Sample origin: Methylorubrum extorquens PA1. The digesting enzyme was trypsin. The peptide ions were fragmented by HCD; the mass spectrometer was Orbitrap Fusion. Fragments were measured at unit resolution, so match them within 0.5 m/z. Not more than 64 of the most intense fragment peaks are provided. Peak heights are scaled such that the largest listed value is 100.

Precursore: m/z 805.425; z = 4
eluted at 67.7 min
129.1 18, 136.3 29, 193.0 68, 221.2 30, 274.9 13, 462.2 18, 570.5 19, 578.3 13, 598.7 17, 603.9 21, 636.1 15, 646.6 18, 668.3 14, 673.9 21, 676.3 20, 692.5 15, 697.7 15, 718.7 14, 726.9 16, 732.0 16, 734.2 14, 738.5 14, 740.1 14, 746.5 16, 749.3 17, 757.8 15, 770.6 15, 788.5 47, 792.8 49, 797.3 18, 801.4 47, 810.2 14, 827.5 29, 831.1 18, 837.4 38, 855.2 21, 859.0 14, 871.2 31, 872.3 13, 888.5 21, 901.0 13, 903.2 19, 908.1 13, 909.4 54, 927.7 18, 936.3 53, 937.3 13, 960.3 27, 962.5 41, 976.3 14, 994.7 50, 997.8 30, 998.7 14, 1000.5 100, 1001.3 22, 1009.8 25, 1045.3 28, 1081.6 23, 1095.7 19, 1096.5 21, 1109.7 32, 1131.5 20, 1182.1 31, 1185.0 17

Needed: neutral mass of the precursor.
Evaluating 4 × (m/z − 1.00728) gives 3217.671 Da.

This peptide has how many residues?
30 residues long.

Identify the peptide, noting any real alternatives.
GYGGC(cam)NTFTATAFPLREQHLAVGPLALTKK
Estimated probability: 0.99

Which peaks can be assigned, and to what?
y28+++ = 1000.5, a2 = 193.0, y17++ = 936.3, y22+++ = 788.5, y26+++ = 962.5, y23+++ = 837.4, y24+++ = 871.2, y22++ = 1182.1, b2 = 221.2, y10 = 997.8, imm. Y = 136.3, y8 = 827.5, y19++ = 1045.3, y18++ = 1009.8, y21++ = 1131.5, y20++ = 1095.7, y1-H2O = 129.1, y15++ = 831.1, y7 = 770.6, y10 13C = 998.7

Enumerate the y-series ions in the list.
y7, y8, y10, y15, y17, y18, y19, y20, y21, y22, y23, y24, y26 and y28.

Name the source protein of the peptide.
META domain-containing protein (KEC54_04890, A0AAX3WK04), residues 93 to 122; it is shared, with other genes numbering 1.